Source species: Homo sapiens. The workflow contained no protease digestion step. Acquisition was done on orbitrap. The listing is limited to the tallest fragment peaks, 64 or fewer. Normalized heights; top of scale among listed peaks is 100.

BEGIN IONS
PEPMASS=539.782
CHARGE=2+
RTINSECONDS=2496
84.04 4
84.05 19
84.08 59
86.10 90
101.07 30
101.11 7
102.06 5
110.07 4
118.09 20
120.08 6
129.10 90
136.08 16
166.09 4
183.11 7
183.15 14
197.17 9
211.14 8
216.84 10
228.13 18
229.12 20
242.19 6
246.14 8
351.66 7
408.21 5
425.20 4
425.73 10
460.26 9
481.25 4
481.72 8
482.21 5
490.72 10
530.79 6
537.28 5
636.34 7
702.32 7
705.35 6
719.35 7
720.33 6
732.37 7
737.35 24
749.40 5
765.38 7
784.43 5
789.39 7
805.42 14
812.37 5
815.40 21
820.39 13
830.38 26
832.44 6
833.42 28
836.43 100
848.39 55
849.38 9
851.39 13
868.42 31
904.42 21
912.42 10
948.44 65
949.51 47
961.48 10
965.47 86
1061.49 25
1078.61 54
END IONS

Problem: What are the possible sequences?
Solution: LPYRDSTQV (0.99)

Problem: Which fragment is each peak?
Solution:
118.09  y1+
246.14  y2+
705.35  y6+
868.42  y7+
965.47  y8+
211.14  b2+
732.37  b6+
833.42  b7+
961.48  b8+
228.13  y2-H2O+
229.12  y2-NH3+
851.39  y7-NH3+
948.44  y8-NH3+
815.40  b7-H2O+
408.21  b7-H2O++
183.15  a2+
805.42  a7+
720.33  int(PYRDST)
84.05  Q-NH3 immonium
86.10  L/I immonium
101.07  Q immonium
136.08  Y immonium

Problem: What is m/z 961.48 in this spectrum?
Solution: The peak at m/z 961.48 comes from b8+, that is, the first 8 residues (LPYRDSTQ), charge 1+.

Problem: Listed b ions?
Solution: b2, b6, b7 and b8.

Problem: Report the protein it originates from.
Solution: CDK5 and ABL1 enzyme substrate 1 (CABLES1, Q8TDN4), residues 354 to 362.